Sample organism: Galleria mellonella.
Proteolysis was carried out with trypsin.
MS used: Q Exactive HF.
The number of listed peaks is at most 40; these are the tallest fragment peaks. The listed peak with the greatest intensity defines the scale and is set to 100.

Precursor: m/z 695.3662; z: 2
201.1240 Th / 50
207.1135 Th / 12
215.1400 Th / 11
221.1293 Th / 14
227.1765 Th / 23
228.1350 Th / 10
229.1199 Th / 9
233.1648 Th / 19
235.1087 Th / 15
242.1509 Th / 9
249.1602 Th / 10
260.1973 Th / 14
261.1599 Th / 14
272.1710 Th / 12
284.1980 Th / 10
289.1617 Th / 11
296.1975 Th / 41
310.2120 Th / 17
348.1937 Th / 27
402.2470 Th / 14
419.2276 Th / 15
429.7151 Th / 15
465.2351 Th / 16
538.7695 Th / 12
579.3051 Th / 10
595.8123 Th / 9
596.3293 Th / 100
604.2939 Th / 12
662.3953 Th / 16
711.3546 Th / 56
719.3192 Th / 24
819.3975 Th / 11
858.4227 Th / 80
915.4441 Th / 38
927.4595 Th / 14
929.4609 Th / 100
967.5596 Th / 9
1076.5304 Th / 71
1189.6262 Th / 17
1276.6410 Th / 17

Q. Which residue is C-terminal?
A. R (arginine).

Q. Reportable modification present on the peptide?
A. Yes, record deamidation on N7.

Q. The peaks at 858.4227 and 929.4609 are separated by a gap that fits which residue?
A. Gap 71.0382: alanine (A), residue mass 71.0371.

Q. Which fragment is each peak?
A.
m/z 289.1617: y2 +NR
m/z 402.2470: y3 +L
m/z 596.3293: y5 +GH
m/z 711.3546: y6 +N(deam)
m/z 858.4227: y7 +F
m/z 429.7151: y7++
m/z 929.4609: y8 +A
m/z 465.2351: y8++
m/z 1076.5304: y9 +F
m/z 538.7695: y9++
m/z 1276.6410: y11 +SL
m/z 201.1240: b2 +IS
m/z 579.3051: y5-NH3
m/z 296.1975: b3-H2O
m/z 228.1350: internal-LN
m/z 233.1648: internal-LF-CO
m/z 261.1599: internal-LF
m/z 348.1937: internal-SLF
m/z 419.2276: internal-SLFA

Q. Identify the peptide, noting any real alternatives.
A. ISLFAFN(deam)GHLNR
Confidence: 99%

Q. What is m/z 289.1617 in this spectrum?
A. The ion y2 accounts for m/z 289.1617: the last 2 residues (NR), charge 1+.